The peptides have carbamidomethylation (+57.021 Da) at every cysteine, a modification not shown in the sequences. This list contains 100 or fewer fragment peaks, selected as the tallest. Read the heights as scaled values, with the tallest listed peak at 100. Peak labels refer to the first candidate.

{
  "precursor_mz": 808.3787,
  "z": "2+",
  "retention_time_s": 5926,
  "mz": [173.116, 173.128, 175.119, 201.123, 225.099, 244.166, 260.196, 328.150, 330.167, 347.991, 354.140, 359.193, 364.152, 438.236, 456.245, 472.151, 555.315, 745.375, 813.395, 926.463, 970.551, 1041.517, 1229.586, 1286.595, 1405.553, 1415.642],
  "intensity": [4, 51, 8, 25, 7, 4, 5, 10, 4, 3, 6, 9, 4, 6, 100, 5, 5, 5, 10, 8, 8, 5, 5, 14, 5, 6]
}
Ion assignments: 359.193 [y3 +PDK], 456.245 [y4 +P], 555.315 [y5 +V], 813.395 [y7 +EE], 1041.517 [y9 +DI], 1229.586 [y11 +GM], 1286.595 [y12 +G], 1415.642 [y13 +E], 201.123 [b2 +SL], 330.167 [b3 +E], 438.236 [y4-18], 173.128 [a2]
Top hit: SLEGGMDIEEVPPDK [secure]
PTMs: none
Molecular formula: C68H110N16O27S
Mass error: -1.1 ppm
Share of listed intensity explained: 74%
Bonds covered: 8 of 14
From protein: Succinyl-CoA ligase beta subunit (sucC1, O67330)
Protein's organism: Aquifex aeolicus
Peptide ends: one end was not made by the enzyme

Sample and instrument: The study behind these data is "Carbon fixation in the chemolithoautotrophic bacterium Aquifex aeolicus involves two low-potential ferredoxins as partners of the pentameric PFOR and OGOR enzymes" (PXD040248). In terms of species, the sample is from Aquifex aeolicus. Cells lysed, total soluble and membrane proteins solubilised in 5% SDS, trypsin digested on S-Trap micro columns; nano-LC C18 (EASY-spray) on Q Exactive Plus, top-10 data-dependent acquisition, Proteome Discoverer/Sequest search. Experimental condition: strain: VF5; material: cells; medium: SME mineral medium with thiosulfate under H2/CO2; time: late exponential phase; extract: total protein extract (5% SDS), S-Trap digestion. The protease used was trypsin. Fragmentation mode: HCD.